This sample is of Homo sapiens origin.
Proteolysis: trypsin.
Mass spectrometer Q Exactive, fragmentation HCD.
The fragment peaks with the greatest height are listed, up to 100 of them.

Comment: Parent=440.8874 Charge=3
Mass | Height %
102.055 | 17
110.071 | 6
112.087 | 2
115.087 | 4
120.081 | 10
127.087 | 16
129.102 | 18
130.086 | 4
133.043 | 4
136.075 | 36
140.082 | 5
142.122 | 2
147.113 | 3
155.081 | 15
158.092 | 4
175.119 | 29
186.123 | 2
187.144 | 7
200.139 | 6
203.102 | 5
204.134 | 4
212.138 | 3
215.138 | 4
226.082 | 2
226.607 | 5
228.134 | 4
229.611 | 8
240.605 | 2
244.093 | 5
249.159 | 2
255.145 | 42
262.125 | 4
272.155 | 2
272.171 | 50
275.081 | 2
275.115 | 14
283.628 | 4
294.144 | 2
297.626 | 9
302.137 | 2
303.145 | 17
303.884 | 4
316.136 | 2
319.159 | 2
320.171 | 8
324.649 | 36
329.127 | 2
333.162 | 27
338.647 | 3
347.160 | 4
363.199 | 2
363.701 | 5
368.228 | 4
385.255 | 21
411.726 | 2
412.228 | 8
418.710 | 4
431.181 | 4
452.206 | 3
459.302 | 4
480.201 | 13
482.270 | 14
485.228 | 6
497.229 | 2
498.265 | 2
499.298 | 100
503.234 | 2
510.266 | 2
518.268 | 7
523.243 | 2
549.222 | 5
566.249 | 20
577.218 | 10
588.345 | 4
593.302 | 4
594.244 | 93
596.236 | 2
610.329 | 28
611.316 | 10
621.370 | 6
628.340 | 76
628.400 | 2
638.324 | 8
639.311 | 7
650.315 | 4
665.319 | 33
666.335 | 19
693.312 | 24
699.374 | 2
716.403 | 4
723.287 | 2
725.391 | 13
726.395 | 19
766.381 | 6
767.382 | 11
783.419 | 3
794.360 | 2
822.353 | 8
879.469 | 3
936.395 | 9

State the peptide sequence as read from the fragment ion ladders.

Precursor (3+) at m/z 440.8874: neutral mass 1319.640 Da.

y ions in order from the C-terminus, measured from water plus a proton (19.018):
y1 175.119: +156.101 = R
y2 272.171: +97.052 = P
y3 385.255: +113.084 = L/I
y4 499.298: +114.043 = N
y5 628.340: +129.042 = E
MH+ minus the last y ion: 692.31 = a stretch that the mass alone does not identify

Start at 1.007 (a proton) and follow the b series from the N-terminus:
b2 320.171: +319.164 = a gap (could be R + Y, in either order)
b3 480.201: +160.030 = C(+57.02)
b4 594.244: +114.043 = N
b5 693.312: +99.068 = V
b6 822.353: +129.041 = E
b7 936.395: +114.042 = N
Subtract the last b ion from the whole peptide (MH+, less water): 366.24 = a stretch that the mass alone does not identify

The steps fix [319.164]C(+57.02)NVENLPR, where a mass stands for residues that they leave open. Read L as L or I.

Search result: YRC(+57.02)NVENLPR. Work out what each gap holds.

The gap of 319.164 is YR, calculated 319.164.
Peptide mass: 1319.640 Da (calculated).

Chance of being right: 99%
What each peak is:
| m/z | ion |
|---|---|
| 102.055 | imm E |
| 112.087 | imm R-NH3 |
| 133.043 | imm C(cam) |
| 136.075 | imm Y |
| 158.092 | y1-NH3 |
| 175.119 | y1 |
| 200.139 | internal NL-CO |
| 226.082 | internal EN-H2O |
| 228.134 | internal NL |
| 240.605 | b3²⁺ |
| 244.093 | internal EN |
| 255.145 | y2-NH3 |
| 272.171 | y2 |
| 275.081 | internal C(+57.02)N |
| 297.626 | b4²⁺ |
| 303.145 | b2-NH3 |
| 320.171 | b2 |
| 338.647 | b5-NH3²⁺ |
| 347.160 | b5²⁺ |
| 368.228 | y3-NH3 |
| 385.255 | y3 |
| 412.228 | y7-H2O²⁺ |
| 431.181 | internal RC(+57.02)N |
| 452.206 | a3 |
| 480.201 | b3 |
| 482.270 | y4-NH3 |
| 499.298 | y4 |
| 566.249 | a4 |
| 577.218 | b4-NH3 |
| 594.244 | b4 |
| 610.329 | y5-H2O |
| 611.316 | y5-NH3 |
| 628.340 | y5 |
| 665.319 | a5 |
| 693.312 | b5 |
| 794.360 | a6 |
| 822.353 | b6 |
| 936.395 | b7 |